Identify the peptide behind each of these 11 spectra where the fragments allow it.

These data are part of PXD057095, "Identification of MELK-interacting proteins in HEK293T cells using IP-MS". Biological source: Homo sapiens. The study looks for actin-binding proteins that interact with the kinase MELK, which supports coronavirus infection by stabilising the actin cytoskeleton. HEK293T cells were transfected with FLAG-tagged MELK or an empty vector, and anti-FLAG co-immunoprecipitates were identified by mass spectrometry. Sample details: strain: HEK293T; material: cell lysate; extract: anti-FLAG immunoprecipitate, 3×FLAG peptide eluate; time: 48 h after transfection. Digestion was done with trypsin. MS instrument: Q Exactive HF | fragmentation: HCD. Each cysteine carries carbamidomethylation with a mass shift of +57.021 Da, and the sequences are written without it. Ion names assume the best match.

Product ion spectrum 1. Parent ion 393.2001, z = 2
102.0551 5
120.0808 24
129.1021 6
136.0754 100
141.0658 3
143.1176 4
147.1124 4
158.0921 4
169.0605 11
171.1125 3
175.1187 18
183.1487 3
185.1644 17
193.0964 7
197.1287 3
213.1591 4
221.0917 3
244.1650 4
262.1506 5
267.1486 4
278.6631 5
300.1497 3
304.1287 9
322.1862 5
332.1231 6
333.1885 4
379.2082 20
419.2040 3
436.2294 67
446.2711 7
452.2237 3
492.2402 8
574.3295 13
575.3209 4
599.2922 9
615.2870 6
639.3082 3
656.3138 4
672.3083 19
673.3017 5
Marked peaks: 175.1187: y1 | 262.1506: y2 | 333.1885: y3 | 615.2870: y5 | 672.3083: y6 | 171.1125: b2 | 300.1497: b3 | 158.0921: y1-NH3 | 143.1176: a2 | 102.0551: imm(E)
Hits:
1) LGEH[+15.9949]ASR (probable)

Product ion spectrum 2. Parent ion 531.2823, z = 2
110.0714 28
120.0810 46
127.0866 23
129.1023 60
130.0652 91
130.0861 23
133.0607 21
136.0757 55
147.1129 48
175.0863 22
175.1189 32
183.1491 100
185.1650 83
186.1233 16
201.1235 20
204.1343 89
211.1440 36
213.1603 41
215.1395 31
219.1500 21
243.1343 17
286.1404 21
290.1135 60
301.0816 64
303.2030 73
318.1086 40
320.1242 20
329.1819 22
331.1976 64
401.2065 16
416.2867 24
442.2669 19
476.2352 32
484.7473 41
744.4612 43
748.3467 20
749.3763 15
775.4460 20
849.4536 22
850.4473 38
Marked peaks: 147.1129: y1 | 204.1343: y2 | 303.2030: y3 | 416.2867: y4 | 744.4612: y7 | 318.1086: b2 | 129.1023: y1-H2O | 130.0861: y1-NH3 | 186.1233: y2-H2O | 290.1135: a2 | 329.1819: internal NTL | 442.2669: internal NTLI
Hits:
1) DW[+15.9949]NTLIVGK (favoured)

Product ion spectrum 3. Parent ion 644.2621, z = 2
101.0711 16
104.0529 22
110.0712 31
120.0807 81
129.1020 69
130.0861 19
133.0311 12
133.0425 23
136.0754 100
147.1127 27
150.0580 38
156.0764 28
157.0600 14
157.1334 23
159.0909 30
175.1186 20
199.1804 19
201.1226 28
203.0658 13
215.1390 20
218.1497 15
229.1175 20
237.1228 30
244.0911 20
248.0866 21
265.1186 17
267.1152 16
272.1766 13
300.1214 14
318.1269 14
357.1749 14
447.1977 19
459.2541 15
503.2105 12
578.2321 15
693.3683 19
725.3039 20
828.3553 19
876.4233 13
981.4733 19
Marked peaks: 156.0764: y1 | 447.1977: y4 | 578.2321: y5 | 725.3039: y6 | 203.0658: b2 | 104.0529: imm(M) | 110.0712: imm(H) | 120.0807: imm(F) | 133.0425: imm(C(cam))
Hits:
1) SDCSLFMFGSH (probable)

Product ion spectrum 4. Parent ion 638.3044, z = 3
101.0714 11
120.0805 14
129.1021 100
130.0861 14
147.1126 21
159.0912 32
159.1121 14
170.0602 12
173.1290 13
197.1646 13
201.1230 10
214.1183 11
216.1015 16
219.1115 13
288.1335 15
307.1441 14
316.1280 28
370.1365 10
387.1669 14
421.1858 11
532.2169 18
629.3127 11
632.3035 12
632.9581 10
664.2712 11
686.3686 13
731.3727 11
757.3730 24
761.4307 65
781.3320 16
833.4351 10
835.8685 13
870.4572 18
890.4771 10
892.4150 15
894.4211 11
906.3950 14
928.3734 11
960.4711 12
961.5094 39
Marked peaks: 147.1126: y1 | 307.1441: y2 | 421.1858: y3 | 664.2712: y5 | 629.3127: b5 | 757.3730: b6 | 870.4572: b7 | 129.1021: y1-H2O | 130.0861: y1-NH3 | 532.2169: y4-NH3 | 632.3035: parent-H2O+++ | 101.0714: imm(Q)
Hits:
1) KLEEEQIILEDQNCK with an aluminium ion in place of three protons (+23.958 Da); the site is not settled (probable)

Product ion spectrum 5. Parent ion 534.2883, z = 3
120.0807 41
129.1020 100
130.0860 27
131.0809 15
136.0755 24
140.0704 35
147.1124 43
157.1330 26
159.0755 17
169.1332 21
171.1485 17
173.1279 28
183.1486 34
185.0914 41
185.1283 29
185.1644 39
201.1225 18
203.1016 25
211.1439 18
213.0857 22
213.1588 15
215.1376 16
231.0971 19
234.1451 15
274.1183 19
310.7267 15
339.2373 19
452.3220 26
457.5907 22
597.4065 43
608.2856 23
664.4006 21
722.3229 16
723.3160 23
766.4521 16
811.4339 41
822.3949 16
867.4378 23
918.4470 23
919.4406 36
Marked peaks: 147.1124: y1 | 608.2856: y6 | 723.3160: y7 | 822.3949: y8 | 919.4406: y9 | 457.5907: y13+++ | 231.0971: b2 | 129.1020: y1-H2O | 130.0860: y1-NH3 | 213.0857: b2-H2O | 664.4006: b6-H2O | 203.1016: a2 | 339.2373: internal PIK | 452.3220: internal PIKI
Hits:
1) ETPIKIPVN[+0.9840]STGTDK (probable)

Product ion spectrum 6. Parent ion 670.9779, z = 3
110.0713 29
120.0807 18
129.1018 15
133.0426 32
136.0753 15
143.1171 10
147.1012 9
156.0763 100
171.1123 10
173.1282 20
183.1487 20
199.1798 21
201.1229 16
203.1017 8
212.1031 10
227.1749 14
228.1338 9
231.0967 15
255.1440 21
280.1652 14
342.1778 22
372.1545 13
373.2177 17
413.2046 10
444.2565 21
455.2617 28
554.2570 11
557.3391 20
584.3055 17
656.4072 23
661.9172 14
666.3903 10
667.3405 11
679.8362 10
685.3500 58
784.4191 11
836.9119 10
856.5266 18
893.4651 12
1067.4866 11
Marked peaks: 156.0763: y1 | 255.1440: y2 | 342.1778: y3 | 455.2617: y4 | 228.1338: y4++ | 584.3055: y5 | 685.3500: y6 | 784.4191: y7 | 212.1031: b2 | 1067.4866: b9 | 667.3405: y6-H2O | 173.1282: internal VT-CO | 201.1229: internal VT | 203.1017: internal TE-CO | 231.0967: internal TE | 110.0713: imm(H) | 120.0807: imm(F) | 133.0426: imm(C(cam))
Hits:
1) NPFIHLDDDCVTELSVH (secure)

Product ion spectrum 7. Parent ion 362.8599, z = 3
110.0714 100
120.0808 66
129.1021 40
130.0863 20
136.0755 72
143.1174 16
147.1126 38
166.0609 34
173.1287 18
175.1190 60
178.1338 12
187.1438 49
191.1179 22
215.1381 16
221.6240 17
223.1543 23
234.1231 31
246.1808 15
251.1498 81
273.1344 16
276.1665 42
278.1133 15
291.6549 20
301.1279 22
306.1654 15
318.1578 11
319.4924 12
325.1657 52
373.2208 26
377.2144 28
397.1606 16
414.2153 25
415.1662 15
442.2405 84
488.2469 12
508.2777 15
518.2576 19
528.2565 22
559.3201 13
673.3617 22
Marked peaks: 175.1190: y1 | 276.1665: y2 | 377.2144: y3 | 559.3201: y5 | 673.3617: y6 | 325.1657: y8+++ | 251.1498: b2 | 414.2153: b3 | 528.2565: b4 | 442.2405: y4-H2O | 221.6240: y4-H2O++ | 223.1543: a2 | 273.1344: internal HY-CO | 278.1133: internal YN | 301.1279: internal HY | 110.0714: imm(H) | 136.0755: imm(Y)
Hits:
1) LHYNVT[-18.0106]TTR (probable)

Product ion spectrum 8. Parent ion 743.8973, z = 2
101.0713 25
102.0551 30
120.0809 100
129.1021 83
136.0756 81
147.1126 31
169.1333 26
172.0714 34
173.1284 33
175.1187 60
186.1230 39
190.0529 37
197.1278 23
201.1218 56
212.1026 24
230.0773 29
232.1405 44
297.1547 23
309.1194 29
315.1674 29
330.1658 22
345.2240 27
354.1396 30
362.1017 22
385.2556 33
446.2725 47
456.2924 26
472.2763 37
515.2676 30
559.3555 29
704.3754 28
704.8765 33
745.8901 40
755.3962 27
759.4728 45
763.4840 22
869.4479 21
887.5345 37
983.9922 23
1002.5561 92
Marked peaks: 175.1187: y1 | 232.1405: y2 | 345.2240: y3 | 446.2725: y4 | 559.3555: y5 | 759.4728: y7 | 887.5345: y8 | 1002.5561: y9 | 354.1396: b4-H2O | 102.0551: a1 | 101.0713: imm(Q)
Hits:
1) EAGNIN[+0.9840]QSLLTLGR (secure)

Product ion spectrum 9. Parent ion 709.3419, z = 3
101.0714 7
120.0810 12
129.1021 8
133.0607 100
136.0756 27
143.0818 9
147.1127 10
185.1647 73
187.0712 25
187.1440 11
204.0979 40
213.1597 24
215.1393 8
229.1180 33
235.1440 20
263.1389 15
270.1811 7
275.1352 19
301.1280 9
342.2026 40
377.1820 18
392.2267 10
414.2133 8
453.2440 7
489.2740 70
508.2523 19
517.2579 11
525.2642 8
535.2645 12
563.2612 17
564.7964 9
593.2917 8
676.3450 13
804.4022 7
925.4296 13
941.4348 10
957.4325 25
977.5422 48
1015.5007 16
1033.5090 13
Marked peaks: -
Hits: no reliable match

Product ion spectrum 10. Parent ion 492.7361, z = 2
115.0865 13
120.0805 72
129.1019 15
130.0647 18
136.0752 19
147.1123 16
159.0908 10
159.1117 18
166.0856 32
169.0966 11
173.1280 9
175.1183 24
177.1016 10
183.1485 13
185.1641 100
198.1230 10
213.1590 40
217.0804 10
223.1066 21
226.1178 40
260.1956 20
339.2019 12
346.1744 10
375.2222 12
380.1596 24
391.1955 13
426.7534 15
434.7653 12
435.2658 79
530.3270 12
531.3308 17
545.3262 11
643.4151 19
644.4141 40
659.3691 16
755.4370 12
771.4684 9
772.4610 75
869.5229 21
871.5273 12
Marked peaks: 166.0856: y1 | 223.1066: y2 | 391.1955: y4 | 217.0804: b2 | 120.0805: imm(F) | 136.0752: imm(Y)
Hits:
1) TDITYPAGF (favoured)

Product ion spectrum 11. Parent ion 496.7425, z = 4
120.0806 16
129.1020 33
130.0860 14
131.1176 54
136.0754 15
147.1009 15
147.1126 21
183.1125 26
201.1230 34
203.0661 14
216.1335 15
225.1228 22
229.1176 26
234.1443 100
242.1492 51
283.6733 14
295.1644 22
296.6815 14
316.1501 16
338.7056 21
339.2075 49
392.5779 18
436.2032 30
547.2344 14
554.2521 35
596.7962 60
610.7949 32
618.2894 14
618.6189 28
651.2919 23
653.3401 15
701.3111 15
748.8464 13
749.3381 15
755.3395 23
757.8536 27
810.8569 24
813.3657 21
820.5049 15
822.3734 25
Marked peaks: 147.1126: y1 | 234.1443: y2 | 436.2032: y4 | 651.2919: y6 | 701.3111: y13++ | 757.8536: y14++ | 822.3734: y15++ | 242.1492: b2 | 129.1020: y1-H2O | 130.0860: y1-NH3 | 216.1335: y2-H2O | 547.2344: y5-NH3 | 748.8464: y14-H2O++ | 749.3381: y14-NH3++ | 813.3657: y15-H2O++ | 225.1228: b2-NH3
Hits:
1) LQVELDNVTGLLSQSDSK plus a calcium ion in place of two protons (+37.947 Da), site not determined (uncertain)